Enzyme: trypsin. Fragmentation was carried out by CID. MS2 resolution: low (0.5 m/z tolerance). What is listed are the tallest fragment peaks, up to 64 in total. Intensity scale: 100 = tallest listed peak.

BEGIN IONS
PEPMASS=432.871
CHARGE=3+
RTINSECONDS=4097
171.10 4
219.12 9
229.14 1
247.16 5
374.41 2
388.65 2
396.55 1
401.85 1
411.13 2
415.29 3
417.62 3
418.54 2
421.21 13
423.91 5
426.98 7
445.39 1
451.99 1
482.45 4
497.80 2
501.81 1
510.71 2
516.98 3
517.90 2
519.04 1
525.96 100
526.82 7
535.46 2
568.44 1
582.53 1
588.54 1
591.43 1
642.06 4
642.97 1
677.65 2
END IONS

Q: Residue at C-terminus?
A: Lysine (K).

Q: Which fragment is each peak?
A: 374.41 y6++, 482.45 y8++, 525.96 y9++, 247.16 b2, 421.21 b4, 219.12 a2, 426.98 parent-H2O+++

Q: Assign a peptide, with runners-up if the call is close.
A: DMSSEMLKPMK
P(correct): 95%

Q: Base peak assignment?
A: The ion at m/z 525.96 is y9++, corresponding to the last 9 residues (SSEMLKPMK), charge 2+.

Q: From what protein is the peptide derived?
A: Mitochondria-eating protein C-terminal domain-containing protein (A0A8W8KSA7), residues 470 to 480.

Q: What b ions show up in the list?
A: b2 and b4.

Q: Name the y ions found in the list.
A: y6, y8 and y9.